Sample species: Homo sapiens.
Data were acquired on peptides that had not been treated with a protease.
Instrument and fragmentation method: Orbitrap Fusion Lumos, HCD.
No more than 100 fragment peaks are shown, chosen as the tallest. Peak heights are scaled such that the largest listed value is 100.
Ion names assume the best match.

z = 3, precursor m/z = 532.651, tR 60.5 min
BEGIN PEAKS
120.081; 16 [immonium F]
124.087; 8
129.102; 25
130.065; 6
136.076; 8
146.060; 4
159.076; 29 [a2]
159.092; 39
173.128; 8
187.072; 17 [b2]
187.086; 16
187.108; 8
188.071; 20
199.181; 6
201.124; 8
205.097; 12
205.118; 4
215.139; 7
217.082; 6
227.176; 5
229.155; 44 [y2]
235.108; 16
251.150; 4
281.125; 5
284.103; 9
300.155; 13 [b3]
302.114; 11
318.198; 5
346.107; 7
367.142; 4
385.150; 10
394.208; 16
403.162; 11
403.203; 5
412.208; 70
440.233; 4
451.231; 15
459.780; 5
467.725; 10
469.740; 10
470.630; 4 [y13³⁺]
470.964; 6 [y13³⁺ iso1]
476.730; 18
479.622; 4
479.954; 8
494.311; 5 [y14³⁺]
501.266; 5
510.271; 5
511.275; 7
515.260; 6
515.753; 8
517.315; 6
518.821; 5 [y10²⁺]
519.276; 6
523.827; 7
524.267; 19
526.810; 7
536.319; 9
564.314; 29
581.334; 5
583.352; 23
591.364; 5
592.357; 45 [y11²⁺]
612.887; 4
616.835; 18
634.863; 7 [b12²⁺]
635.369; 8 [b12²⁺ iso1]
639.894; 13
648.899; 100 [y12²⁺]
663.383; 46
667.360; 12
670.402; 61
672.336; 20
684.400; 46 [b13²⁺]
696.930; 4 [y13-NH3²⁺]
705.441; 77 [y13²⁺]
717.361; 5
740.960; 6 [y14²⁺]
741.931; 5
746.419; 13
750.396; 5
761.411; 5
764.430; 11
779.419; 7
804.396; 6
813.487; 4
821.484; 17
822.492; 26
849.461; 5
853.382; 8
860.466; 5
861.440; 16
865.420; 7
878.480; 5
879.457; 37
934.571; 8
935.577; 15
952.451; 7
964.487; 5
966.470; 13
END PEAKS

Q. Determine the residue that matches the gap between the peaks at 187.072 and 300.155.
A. The peaks are 113.083 apart, matching leucine or isoleucine (L/I) with residue mass 113.084.

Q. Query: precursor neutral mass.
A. 1594.931 Da; that is (m/z − 1.00728) times 3.

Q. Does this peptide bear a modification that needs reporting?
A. Modifications to report: none.

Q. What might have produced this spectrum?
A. DAIIFGGRRPKGVPL (confidence 0.99)